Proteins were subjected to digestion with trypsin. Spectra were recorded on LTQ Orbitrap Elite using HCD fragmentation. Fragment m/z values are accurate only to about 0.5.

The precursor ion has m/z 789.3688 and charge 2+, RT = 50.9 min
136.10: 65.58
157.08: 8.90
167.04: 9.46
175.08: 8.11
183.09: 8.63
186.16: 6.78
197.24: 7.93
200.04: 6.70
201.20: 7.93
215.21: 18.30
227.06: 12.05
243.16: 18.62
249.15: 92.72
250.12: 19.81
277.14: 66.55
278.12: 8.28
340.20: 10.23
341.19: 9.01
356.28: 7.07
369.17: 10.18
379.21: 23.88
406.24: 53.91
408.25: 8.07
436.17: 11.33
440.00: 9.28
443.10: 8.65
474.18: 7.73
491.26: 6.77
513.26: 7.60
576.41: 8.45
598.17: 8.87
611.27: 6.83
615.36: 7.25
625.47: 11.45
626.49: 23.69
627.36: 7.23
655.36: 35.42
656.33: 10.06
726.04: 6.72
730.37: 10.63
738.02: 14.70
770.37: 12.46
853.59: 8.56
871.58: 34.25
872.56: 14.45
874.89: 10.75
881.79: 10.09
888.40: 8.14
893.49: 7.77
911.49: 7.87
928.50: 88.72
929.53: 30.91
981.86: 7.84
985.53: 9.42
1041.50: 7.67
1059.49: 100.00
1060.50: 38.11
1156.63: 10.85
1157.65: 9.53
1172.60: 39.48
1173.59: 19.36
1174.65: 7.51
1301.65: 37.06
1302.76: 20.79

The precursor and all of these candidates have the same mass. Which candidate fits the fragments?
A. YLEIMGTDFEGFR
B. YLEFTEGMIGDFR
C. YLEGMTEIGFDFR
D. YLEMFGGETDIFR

Which one? A, YLEIMGTDFEGFR.

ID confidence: 99%
Peak labels:
- 157.08: y1-H2O
- 175.08: y1
- 249.15: a2
- 277.14: b2
- 379.21: y3
- 406.24: b3
- 436.17: y7++
- 655.36: y5
- 656.33: y5 isotope
- 770.37: y6
- 871.58: y7
- 872.56: y7 isotope
- 911.49: y8-NH3
- 928.50: y8
- 929.53: y8 isotope
- 1041.50: y9-H2O
- 1059.49: y9
- 1060.50: y9 isotope
- 1172.60: y10
- 1173.59: y10 isotope
- 1301.65: y11
- 1302.76: y11 isotope